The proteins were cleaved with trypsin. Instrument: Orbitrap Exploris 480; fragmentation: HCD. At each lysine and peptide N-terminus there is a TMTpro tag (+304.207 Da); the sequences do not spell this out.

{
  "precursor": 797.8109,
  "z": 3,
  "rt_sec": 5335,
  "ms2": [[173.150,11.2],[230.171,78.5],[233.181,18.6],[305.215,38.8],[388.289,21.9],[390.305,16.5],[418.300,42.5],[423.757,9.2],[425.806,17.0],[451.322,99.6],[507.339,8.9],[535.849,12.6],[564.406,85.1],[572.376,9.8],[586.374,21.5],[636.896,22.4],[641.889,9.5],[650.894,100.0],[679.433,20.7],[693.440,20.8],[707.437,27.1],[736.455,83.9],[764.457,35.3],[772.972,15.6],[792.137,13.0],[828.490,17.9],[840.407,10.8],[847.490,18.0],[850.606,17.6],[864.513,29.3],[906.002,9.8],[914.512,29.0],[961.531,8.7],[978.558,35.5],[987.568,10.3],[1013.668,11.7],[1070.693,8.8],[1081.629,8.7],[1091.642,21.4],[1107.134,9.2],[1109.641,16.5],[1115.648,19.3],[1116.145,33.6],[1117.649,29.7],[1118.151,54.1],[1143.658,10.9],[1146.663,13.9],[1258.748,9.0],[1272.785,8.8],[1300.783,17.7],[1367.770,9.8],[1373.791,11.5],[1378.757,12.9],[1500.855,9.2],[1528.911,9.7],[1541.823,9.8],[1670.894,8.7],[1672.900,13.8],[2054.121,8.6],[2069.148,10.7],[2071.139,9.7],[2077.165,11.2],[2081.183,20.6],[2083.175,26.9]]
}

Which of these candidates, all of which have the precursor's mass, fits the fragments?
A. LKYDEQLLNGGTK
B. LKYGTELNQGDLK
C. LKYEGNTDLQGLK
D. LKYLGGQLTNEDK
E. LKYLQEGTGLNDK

B, i.e. LKYGTELNQGDLK. Counting the matched b and y ions gives 9 for A, 24 for B, 11 for C, 9 for D and 9 for E.

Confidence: 99%
Fragment annotation: 451.322 (y(1)), 564.406 (y(2)), 679.433 (y(3)), 736.455 (y(4)), 864.513 (y(5)), 978.558 (y(6)), 1091.642 (y(7)), 1378.757 (y(10)), 1541.823 (y(11)), 987.568 (y(12)++), 418.300 (b(1)), 850.606 (b(2)), 425.806 (b(2)++), 1013.668 (b(3)), 507.339 (b(3)++), 1070.693 (b(4)), 535.849 (b(4)++), 586.374 (b(5)++), 1300.783 (b(6)), 650.894 (b(6)++), 707.437 (b(7)++), 764.457 (b(8)++), 828.490 (b(9)++), 914.512 (b(11)++), 847.490 (y(5)-NH3), 423.757 (y(5)-H2O++), 961.531 (y(6)-NH3), 641.889 (b(6)-H2O++), 906.002 (b(11)-NH3++), 390.305 (a(1)), 1272.785 (a(6)), 792.137 (precursor-NH3+++), 305.215 (tag ion)